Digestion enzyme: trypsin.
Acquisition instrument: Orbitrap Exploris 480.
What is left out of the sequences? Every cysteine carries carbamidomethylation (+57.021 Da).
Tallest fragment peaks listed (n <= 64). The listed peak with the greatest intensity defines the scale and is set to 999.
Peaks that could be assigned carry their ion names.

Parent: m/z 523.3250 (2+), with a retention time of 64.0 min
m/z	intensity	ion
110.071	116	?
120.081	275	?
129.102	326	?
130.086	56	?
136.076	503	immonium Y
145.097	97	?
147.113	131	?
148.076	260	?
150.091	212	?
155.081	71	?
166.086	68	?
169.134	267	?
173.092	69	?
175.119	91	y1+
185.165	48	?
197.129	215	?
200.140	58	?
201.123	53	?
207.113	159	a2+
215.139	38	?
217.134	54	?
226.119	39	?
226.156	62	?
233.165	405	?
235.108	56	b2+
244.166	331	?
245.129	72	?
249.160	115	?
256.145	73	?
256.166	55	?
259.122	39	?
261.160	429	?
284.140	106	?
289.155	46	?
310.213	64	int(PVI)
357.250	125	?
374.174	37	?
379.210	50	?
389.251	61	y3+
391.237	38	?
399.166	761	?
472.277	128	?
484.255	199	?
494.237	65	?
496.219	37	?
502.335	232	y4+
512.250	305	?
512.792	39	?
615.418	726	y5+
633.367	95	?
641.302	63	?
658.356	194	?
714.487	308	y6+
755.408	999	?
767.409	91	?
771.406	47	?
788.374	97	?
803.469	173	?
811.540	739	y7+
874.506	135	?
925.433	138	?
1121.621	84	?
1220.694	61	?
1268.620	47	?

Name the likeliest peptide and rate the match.
1. YAPVILTLR, probability 99%

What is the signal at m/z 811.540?
Ion: y7+. m/z: 811.540. Corresponds to the last 7 residues (PVILTLR), charge 1+.